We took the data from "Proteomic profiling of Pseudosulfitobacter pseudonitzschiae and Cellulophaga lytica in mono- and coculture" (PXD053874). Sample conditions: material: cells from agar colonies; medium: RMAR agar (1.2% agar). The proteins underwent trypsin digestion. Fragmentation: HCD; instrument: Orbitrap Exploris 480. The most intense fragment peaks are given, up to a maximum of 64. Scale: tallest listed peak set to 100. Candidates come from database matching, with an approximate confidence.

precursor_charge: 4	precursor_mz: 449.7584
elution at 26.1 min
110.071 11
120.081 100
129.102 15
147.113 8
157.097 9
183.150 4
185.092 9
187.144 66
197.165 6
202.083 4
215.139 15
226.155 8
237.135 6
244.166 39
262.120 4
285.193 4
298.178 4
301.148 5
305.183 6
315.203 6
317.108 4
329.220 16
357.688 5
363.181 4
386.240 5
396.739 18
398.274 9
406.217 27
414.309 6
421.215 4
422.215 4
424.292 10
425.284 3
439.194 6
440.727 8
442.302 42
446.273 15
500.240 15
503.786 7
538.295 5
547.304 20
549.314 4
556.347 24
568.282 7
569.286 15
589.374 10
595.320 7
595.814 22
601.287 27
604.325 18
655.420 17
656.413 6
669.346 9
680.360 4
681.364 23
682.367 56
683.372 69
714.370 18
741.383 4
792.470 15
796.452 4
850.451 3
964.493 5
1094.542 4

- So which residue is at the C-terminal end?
  K, that is, lysine.

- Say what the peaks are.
  147.113 y1+, 244.166 y2+, 315.203 y3+, 386.240 y4+, 556.347 y6+, 655.420 y7+, 792.470 y8+, 396.739 y8++, 446.273 y9++, 503.786 y10++, 547.304 y11++, 604.325 y12++, 329.220 b3+, 442.302 b4+, 589.374 b5+, 129.102 y1-H2O+, 226.155 y2-H2O+, 298.178 y3-NH3+, 538.295 y11-H2O++, 595.320 y12-H2O++, 595.814 y12-NH3++, 669.346 y13-NH3++, 424.292 b4-H2O+, 414.309 a4+, 157.097 internal VG, 202.083 internal NS, 237.135 internal VH, 262.120 internal FN, 317.108 internal NSD, 439.194 internal SDVH, 110.071 imm H, 120.081 imm F

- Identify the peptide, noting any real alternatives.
  KTVLFNSDVHVGLAAPK [99%]

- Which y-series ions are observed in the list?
  y1, y2, y3, y4, y6, y7, y8, y9, y10, y11 and y12.

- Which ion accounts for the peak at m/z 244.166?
  That peak, m/z 244.166, is y2+: the last 2 residues (PK), charge 1+.